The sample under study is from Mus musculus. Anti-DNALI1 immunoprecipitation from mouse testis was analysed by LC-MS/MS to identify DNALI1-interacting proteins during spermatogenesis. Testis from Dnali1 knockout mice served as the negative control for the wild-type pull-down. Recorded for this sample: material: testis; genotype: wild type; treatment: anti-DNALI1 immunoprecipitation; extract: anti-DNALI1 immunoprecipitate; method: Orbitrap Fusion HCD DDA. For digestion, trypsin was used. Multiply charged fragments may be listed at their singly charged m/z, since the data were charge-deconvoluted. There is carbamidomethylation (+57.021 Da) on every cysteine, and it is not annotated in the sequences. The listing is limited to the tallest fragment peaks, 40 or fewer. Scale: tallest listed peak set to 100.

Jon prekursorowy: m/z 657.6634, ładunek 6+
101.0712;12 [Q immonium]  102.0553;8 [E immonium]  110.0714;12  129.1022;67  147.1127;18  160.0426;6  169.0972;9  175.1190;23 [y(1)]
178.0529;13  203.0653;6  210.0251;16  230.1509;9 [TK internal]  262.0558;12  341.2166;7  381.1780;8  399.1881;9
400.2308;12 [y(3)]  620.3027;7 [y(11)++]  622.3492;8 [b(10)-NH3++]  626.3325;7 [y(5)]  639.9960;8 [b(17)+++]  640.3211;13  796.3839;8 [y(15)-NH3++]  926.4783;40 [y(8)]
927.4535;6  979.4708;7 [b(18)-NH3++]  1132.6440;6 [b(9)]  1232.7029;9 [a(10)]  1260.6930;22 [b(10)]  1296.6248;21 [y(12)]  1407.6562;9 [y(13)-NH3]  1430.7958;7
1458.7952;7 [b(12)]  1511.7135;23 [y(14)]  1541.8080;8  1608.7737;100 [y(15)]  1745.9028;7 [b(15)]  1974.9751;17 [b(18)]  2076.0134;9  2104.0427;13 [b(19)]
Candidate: RPFRPRPPQQPTTEGGDGETKPSQGPTDGSRPEPQR (strong)
Modified residues: none
Calculated monoisotopic mass: 3939.9324 Da
Mass error: +1.1 ppm
Source protein: Y-box-binding protein 2 (Ybx2, Q9Z2C8)
Position in protein: 285-320
Taxon: Mus musculus
Order not shown by the fragments: R1-Q9, P11-T12, T13-G15, G16-D17, T20-K21, S23-Q24, P26-D28, G29-R31, P32-E33, P34-Q35